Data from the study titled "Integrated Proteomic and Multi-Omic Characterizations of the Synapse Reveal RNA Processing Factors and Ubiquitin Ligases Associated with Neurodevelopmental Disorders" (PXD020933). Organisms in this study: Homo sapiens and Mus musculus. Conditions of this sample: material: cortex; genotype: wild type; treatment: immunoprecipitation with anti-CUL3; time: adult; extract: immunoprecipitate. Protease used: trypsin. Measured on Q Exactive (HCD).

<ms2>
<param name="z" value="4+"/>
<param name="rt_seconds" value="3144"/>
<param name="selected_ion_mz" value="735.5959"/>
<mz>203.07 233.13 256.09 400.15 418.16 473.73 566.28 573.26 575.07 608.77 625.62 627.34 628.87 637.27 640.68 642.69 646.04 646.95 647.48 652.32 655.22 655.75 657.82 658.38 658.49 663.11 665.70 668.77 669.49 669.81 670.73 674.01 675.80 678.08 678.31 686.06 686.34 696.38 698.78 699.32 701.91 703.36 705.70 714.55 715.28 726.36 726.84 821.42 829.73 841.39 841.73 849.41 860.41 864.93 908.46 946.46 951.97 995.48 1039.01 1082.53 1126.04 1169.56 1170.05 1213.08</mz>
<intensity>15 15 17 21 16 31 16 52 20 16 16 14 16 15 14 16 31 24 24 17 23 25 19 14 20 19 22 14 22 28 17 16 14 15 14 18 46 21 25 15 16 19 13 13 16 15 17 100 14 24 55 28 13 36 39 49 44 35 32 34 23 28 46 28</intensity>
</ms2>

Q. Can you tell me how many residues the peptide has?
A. It contains 28 residues.

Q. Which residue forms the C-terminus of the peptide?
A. R (arginine).

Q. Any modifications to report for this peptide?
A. Yes, modified as follows: carbamidomethylation on C26.

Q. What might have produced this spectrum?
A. ASDSGPSSSSSSSSSPPRTPFPYITC[Carbamidomethyl]HR
Assignment confidence: 90%

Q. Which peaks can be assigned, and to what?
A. int. SD (203.07), b3-H2O (256.09), b5-H2O (400.15), b5 (418.16), y7(2+) (473.73), y4 (573.26), y5 (686.34), y13(2+) (821.42), y23(3+) (841.39), y23(3+) M+1 (841.73), y6 (849.41), y24(3+) (860.41), y14(2+) (864.93), y15(2+) (908.46), y7 (946.46), y16(2+) (951.97), y17(2+) (995.48), y18(2+) (1039.01), y19(2+) (1082.53), y20(2+) (1126.04), y21(2+) (1169.56), y22(2+) (1213.08)

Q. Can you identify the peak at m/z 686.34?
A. Peak m/z 686.34 -> y5: the last 5 residues (ITCHR), charge 1+.

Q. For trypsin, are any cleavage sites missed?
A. 1 missed: after R18.

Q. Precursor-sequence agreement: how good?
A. Compared with the calculated m/z (735.5861), the error amounts to +13.4 ppm.

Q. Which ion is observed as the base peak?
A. At m/z 821.42 the ion is y13(2+), which denotes the last 13 residues (PPRTPFPYITCHR), charge 2+.